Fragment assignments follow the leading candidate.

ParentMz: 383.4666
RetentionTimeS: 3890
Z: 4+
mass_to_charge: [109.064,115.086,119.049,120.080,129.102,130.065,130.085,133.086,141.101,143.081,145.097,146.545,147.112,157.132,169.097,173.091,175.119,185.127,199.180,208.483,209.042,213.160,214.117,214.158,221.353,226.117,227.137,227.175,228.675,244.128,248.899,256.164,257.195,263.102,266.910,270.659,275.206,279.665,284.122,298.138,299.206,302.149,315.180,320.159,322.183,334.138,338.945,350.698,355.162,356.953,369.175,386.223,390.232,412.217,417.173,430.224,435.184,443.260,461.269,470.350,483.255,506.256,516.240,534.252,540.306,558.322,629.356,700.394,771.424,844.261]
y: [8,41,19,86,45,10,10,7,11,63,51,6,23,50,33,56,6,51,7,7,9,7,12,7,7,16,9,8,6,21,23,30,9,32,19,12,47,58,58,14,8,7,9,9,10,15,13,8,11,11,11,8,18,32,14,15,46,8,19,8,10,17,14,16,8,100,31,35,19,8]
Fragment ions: y(1) = 147.112; y(2) = 275.206; y(3) = 390.232; y(4) = 461.269; y(5) = 558.322; y(5)++ = 279.665; y(6) = 629.356; y(6)++ = 315.180; y(7) = 700.394; y(7)++ = 350.698; y(8) = 771.424; y(8)++ = 386.223; b(2) = 173.091; b(3) = 320.159; b(4) = 435.184; b(5) = 534.252; y(1)-H2O = 129.102; y(1)-NH3 = 130.085; y(2)-H2O = 257.195; y(4)-H2O = 443.260; y(5)-H2O = 540.306; y(5)-H2O++ = 270.659; b(3)-H2O = 302.149; b(4)-H2O = 417.173; b(5)-H2O = 516.240; a(2) = 145.097; a(5) = 506.256; int(AA-CO) = 115.086; int(AP-CO) = 141.101; int(AA) = 143.081; int(LA-CO) = 157.132; int(AP) = 169.097; int(LA) = 185.127; int(IL-CO) = 199.180; int(VI) = 213.160; int(AAA) = 214.117; int(IL) = 227.175; int(DK) = 244.128; int(LAA) = 256.164; int(FD) = 263.102; int(PAD) = 284.122; int(AFD) = 334.138; int(APAD) = 355.162; int(PADK) = 412.217; imm F = 120.080
Peptide matches:
- TAFDVILAAAPADKK [0.99]
Modifications: none
Chemical formula: C70H115N17O21
Calculated monoisotopic mass: 1529.8453 Da
Error: -5.2 ppm
Share of listed intensity explained: 82%
Cleavages seen: 12 of 14
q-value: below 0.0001

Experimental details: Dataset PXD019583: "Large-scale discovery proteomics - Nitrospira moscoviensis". organism=Nitrospira moscoviensis. Recorded for this sample: run type: fraction series; strain: M-1; genome: NZ_CP011801.1; material: cells; medium: NOB mineral salts medium with nitrite; setting: membrane bioreactor, steady state; extract: soluble protein fraction, high pH reversed-phase fractionated; fraction: high pH fraction 6. Protease used: trypsin. Instrument of acquisition: Q Exactive.